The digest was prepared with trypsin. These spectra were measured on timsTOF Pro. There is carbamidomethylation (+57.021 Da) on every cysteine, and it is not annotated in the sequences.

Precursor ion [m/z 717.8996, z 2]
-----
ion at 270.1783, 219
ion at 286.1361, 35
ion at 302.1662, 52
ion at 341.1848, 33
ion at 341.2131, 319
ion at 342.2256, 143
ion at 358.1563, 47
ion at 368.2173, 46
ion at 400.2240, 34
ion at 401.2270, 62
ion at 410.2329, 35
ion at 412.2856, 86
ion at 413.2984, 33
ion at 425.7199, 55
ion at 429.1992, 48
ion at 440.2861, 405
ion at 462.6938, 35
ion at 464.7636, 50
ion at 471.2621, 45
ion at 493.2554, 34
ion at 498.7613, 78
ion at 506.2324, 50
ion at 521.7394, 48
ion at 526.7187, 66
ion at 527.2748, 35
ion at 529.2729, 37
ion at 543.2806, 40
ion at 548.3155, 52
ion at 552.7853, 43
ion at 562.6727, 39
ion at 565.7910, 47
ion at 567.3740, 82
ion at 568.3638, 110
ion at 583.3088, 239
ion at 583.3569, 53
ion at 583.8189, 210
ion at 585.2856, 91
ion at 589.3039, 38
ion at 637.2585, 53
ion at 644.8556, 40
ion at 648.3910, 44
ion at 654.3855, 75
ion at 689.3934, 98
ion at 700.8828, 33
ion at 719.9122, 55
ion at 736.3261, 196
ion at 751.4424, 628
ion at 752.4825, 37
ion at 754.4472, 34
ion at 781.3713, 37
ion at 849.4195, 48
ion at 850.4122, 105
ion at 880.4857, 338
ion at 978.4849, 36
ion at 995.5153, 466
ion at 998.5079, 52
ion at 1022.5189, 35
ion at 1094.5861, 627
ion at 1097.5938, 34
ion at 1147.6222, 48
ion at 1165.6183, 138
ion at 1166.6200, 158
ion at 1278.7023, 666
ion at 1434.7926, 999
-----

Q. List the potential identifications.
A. GVLAVDEPSHAVIK
Chance of being right: 99%

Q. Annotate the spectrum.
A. y6 at 654.3855 | y7 at 751.4424 | y8 at 880.4857 | y9 at 995.5153 | y10 at 1094.5861 | y11 at 1165.6183 | y11 2+ at 583.3088 | y12 at 1278.7023 | y13 2+ at 689.3934 | b3 at 270.1783 | b4 at 341.2131 | b5 at 440.2861 | b13 2+ at 644.8556 | y9-NH3 at 978.4849 | y11-H2O at 1147.6222 | prec at 1434.7926 | y11 iso1 at 1166.6200

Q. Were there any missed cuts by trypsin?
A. Zero.

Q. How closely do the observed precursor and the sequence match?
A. The m/z calculates to 717.9012, so the error is -2.2 ppm.

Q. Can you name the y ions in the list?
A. y6, y7, y8, y9, y10, y11, y12 and y13.

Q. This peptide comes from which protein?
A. Spermidine/putrescine import ATP-binding protein PotA (potA, A0A0H3CCT0), residues 253 to 266.